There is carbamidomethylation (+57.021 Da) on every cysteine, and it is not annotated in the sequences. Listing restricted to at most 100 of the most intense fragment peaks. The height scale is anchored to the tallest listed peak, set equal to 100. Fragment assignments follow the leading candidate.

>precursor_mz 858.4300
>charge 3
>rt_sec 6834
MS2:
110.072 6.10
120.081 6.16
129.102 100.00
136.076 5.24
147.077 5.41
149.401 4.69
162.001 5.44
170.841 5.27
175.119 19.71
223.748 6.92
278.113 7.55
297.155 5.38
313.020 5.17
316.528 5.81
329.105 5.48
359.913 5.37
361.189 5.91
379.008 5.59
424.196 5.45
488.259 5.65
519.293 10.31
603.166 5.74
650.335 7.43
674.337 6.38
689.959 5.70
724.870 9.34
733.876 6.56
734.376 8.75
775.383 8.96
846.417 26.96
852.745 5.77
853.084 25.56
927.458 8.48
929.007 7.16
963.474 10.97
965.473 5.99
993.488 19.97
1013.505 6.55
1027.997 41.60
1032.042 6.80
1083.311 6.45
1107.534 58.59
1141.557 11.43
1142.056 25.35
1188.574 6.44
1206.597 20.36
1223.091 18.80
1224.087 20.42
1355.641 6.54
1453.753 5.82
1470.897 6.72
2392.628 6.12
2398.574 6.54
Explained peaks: 175.119 [y1 +R], 488.259 [y4 +NQA], 674.337 [y5 +W], 775.383 [y6 +T], 846.417 [y7 +A], 993.488 [y8 +F], 1107.534 [y9 +N], 1206.597 [y10 +V], 1027.997 [y18^2+], 1141.557 [y20^2+ +NI], 1223.091 [y21^2+ +Y], 519.293 [b4], 650.335 [b5 +M], 361.189 [b6^2+ +A], 733.876 [b13^2+], 724.870 [b13-H2O^2+], 852.745 [p-NH3^3+], 278.113 [YN internal], 120.081 [immonium F], 136.076 [immonium Y], 734.376 [b13^2+ iso1], 1142.056 [y20^2+ iso1]
Top hit: KYNIMAFNAADKVNFATWNQAR [0.99]
Modifications: none
Elemental formula: C116H173N33O32S
Theoretical neutral mass: 2572.2645 Da
Mass error: +1.4 ppm
Share of listed intensity explained: 51%
Cleavages seen: 13 of 21
From protein: General transcription factor IIF subunit 1 (GTF2F1, P35269)
Position in protein: 25-46
Species: Homo sapiens
Residues the ladder does not order: N3-I4, F7-K12, N19-A21

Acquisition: Species of origin: Homo sapiens. The digest was prepared with trypsin. Precursors were fragmented using HCD.